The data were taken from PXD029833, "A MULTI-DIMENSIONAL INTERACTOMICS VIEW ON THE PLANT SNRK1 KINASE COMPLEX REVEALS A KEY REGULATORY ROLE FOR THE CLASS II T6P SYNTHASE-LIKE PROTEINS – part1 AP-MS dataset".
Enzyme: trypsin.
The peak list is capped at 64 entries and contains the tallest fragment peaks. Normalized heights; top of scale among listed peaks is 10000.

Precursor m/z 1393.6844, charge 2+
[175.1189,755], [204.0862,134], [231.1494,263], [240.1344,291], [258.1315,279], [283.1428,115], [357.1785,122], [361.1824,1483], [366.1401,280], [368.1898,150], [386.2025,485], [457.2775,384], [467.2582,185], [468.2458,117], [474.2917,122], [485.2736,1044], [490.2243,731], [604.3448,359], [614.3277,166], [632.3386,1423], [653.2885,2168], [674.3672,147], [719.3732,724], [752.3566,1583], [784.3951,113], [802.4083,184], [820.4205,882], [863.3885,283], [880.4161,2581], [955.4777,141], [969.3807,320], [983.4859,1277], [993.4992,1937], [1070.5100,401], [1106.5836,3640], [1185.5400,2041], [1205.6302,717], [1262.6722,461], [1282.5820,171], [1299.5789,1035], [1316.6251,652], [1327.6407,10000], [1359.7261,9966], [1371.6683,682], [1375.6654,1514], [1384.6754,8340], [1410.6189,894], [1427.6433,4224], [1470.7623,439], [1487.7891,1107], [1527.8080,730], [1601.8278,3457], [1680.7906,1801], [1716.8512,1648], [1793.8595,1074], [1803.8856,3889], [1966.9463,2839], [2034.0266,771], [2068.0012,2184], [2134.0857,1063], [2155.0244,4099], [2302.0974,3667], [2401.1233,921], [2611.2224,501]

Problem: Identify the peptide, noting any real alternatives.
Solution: KEQVFSTYSDNQPGVLIQVYEGER
Confidence in the match: near certain, 99%
Other contenders: none found

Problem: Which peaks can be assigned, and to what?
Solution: 1359.7261 [y12] | 1384.6754 [precursor-18^2] | 1427.6433 [b12] | 2155.0244 [y19] | 1803.8856 [y16] | 2302.0974 [y20] | 1106.5836 [y9] | 1601.8278 [y14] | 1966.9463 [y17] | 880.4161 [y7] | 2068.0012 [y18] | 653.2885 [y5] | 1185.5400 [b10] | 993.4992 [y8] | 1680.7906 [b15] | 1716.8512 [y15] | 752.3566 [y6] | 361.1824 [y3] | 632.3386 [b5] | 983.4859 [b8] | 1487.7891 [y13] | 1793.8595 [b16] | 2134.0857 [b19] | 485.2736 [b4] | 1299.5789 [b11] | 1410.6189 [b12-17] | 820.4205 [b7] | 175.1189 [y1] | 490.2243 [y4] | 719.3732 [b6] | 386.2025 [b3] | 1262.6722 [y11] | 1470.7623 [y13-17] | 1070.5100 [b9] | 457.2775 [a4] | 604.3448 [a5] | 240.1344 [b2-18] | 863.3885 [y7-17] | 467.2582 [b4-18] | 802.4083 [b7-18] | 614.3277 [b5-18] | 368.1898 [b3-18] | 357.1785 [internal EQV] | 468.2458 [b4-17]

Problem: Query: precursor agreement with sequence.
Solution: The error is -0.6 ppm, given a calculated m/z of 1393.6852.

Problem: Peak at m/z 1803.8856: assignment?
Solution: Identity of m/z 1803.8856: y16 - the last 16 residues (SDNQPGVLIQVYEGER), charge 1+.